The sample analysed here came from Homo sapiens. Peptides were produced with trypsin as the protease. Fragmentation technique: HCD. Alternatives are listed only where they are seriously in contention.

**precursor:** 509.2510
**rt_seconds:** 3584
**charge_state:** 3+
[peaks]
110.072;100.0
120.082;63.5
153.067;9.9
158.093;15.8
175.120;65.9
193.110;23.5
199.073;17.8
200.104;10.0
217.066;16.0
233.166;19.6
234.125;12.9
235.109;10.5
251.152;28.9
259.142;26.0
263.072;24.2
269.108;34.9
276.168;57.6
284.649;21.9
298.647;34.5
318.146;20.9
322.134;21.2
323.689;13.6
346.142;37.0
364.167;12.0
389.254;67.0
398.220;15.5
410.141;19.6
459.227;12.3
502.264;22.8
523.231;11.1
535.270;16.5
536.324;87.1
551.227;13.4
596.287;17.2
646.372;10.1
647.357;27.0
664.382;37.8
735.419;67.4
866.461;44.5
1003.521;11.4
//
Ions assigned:
110.07	immonium H
120.08	immonium F
158.09	y1-NH3
175.12	y1
199.07	b2-CH4SO
200.10	internal AQ
251.15	internal IH
259.14	y2-NH3
263.07	b2
269.11	internal HM
276.17	y2
323.69	y5-H2O++
346.14	b3-CH4SO
389.25	y3
398.22	internal FIH
410.14	b3
459.23	b4-CH4SO
502.26	y8++
523.23	b4
536.32	y4
596.29	b5-CH4SO
646.37	y5-H2O
647.36	y5-NH3
664.38	y5
735.42	y6
866.46	y7
1003.52	y8
Peptide: M(ox)DFIHMAQFLTR 99%
Modifications: oxidation on M1; Monoisotopic mass: 1524.7217 Da; Precursor error: +6.2 ppm; Matched intensity: 80%; Bonds covered: 10 of 11; Source protein: TBC1 domain family member 14 (TBC1D14, Q9P2M4); Taxon: Homo sapiens; Measured neutral mass: 1524.731 Da; Order not shown by the fragments: M1-D2